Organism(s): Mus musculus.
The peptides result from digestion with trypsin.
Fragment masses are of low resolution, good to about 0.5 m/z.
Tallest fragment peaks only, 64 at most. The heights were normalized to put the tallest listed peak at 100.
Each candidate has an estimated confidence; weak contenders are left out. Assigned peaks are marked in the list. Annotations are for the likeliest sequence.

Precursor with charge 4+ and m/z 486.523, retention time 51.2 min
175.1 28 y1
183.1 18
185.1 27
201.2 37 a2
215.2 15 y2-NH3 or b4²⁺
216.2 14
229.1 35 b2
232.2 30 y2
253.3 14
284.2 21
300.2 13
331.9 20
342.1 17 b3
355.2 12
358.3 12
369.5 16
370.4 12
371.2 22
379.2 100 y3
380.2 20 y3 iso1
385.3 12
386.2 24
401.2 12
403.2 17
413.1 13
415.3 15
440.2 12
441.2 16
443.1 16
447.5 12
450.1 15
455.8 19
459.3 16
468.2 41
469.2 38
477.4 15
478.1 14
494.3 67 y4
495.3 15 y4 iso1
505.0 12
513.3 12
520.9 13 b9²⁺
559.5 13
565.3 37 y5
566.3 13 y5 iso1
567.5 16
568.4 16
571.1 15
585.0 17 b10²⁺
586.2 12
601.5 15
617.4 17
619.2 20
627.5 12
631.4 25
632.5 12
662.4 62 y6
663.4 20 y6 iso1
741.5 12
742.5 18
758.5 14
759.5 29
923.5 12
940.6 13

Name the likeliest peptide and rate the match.
LDLSKNKLQQLPADFGR
Conf.: high
Other possibilities: none found

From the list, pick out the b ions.
b2, b3, b9 and b10.

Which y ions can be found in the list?
y1, y2, y3, y4, y5 and y6.

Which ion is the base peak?
The ion y3 accounts for m/z 379.2: the last 3 residues (FGR), charge 1+.

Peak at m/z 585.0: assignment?
At m/z 585.0: b10²⁺, corresponding to the first 10 residues (LDLSKNKLQQ), charge 2+.